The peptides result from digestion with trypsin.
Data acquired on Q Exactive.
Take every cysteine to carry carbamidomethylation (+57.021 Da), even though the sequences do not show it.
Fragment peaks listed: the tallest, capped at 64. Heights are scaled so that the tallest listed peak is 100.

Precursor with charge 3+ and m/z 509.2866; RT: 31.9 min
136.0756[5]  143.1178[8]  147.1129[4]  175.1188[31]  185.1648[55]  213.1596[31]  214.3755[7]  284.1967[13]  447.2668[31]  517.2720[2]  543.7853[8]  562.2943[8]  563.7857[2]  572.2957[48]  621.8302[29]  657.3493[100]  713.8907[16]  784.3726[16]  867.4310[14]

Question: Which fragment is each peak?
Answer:
y1 +R	175.1188
y4 +SGK	447.2668
y5 +D	562.2943
y10 2+	543.7853
y11 2+ +G	572.2957
y12 2+ +V	621.8302
y13 2+ +A	657.3493
y14 2+ +L	713.8907
b2 +VL	213.1596
b3 +A	284.1967
y11-NH3 2+	563.7857
a2	185.1648

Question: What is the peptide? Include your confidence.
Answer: VLAVGPGRVDDSGKR
Estimated confidence: high, 99%